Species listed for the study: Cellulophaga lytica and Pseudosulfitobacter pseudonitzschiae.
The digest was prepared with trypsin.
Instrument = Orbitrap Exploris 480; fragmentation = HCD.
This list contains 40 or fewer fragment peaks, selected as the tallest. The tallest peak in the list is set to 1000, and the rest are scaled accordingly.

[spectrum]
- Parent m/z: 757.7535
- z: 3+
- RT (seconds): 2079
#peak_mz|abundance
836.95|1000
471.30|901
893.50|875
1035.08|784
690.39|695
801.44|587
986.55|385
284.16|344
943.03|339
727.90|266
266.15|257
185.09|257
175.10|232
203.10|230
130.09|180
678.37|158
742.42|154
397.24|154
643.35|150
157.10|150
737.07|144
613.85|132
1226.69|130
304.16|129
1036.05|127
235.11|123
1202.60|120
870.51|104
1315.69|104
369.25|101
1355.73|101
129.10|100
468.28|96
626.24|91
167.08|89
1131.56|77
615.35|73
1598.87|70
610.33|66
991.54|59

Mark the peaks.
| m/z | ion |
|---|---|
| 471.30 | y4 |
| 643.35 | y6 +GD |
| 742.42 | y7 +V |
| 870.51 | y8 +K |
| 1226.69 | y12 |
| 613.85 | y12++ |
| 1355.73 | y13 +E |
| 678.37 | y13++ |
| 727.90 | y14++ +V |
| 801.44 | y15++ +F |
| 836.95 | y16++ +A |
| 893.50 | y17++ +I |
| 943.03 | y18++ +V |
| 986.55 | y19++ +S |
| 1035.08 | y20++ +P |
| 690.39 | y20+++ |
| 203.10 | b2 +TT |
| 185.09 | b2-H2O |
| 129.10 | int(VG-CO) |
| 157.10 | int(VG) |
| 266.15 | int(PSV-H2O) |
| 284.16 | int(PSV) |
| 397.24 | int(PSVI) |
| 468.28 | int(PSVIA) |
| 615.35 | int(PSVIAF) |

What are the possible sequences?
TTPSVIAFVEGGEIKVGDPAKR, probability 0.99